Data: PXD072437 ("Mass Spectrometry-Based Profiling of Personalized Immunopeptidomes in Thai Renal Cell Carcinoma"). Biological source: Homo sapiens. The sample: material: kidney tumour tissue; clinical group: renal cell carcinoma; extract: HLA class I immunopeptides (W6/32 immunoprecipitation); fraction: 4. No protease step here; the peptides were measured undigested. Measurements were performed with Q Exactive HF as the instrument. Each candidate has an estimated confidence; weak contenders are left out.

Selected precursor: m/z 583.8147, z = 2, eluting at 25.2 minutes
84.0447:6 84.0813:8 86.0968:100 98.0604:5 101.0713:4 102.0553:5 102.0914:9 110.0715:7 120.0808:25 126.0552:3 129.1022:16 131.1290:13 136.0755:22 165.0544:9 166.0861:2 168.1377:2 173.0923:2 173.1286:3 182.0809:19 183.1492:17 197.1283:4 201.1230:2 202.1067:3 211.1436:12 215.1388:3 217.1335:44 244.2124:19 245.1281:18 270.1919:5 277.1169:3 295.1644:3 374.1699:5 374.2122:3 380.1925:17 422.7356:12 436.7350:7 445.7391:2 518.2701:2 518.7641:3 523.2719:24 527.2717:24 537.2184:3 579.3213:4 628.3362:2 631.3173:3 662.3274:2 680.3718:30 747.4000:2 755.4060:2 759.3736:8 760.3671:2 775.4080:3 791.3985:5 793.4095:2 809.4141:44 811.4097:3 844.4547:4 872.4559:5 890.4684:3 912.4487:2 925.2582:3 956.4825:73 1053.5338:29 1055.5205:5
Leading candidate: IPFETRQLY
Reliability: 99%
Modifications: none
Calculated mass: 1165.6132 Da
Matched intensity: 71%
Bonds covered: 7 of 8
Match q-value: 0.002
Protein: E3 ubiquitin-protein ligase HECTD1 (HECTD1, Q9ULT8)
Protein's organism: Homo sapiens
Residues the ladder does not order: R6-Q7
Fragment ions:
84.0447 6 imm E-H2O
84.0813 8 unassigned
86.0968 100 imm L/I
98.0604 5 unassigned
101.0713 4 imm Q
102.0553 5 imm E
102.0914 9 unassigned
110.0715 7 unassigned
120.0808 25 imm F
126.0552 3 unassigned
129.1022 16 unassigned
131.1290 13 unassigned
136.0755 22 imm Y
165.0544 9 unassigned
166.0861 2 unassigned
168.1377 2 unassigned
173.0923 2 unassigned
173.1286 3 unassigned
182.0809 19 y1
183.1492 17 a2
197.1283 4 unassigned
201.1230 2 unassigned
202.1067 3 unassigned
211.1436 12 b2
215.1388 3 unassigned
217.1335 44 int(PF-CO)
244.2124 19 unassigned
245.1281 18 int(PF)
270.1919 5 unassigned
277.1169 3 int(FE)
295.1644 3 y2
374.1699 5 int(PFE)
374.2122 3 unassigned
380.1925 17 unassigned
422.7356 12 unassigned
436.7350 7 b7++
445.7391 2 unassigned
518.2701 2 y8-H2O++
518.7641 3 unassigned
523.2719 24 unassigned
527.2717 24 y8++
537.2184 3 unassigned
579.3213 4 y4
628.3362 2 unassigned
631.3173 3 int(PFETR)
662.3274 2 unassigned
680.3718 30 y5
747.4000 2 unassigned
755.4060 2 unassigned
759.3736 8 int(PFETRQ)
760.3671 2 unassigned
775.4080 3 unassigned
791.3985 5 y6-H2O
793.4095 2 unassigned
809.4141 44 y6
811.4097 3 unassigned
844.4547 4 unassigned
872.4559 5 b7
890.4684 3 unassigned
912.4487 2 unassigned
925.2582 3 unassigned
956.4825 73 y7
1053.5338 29 y8
1055.5205 5 unassigned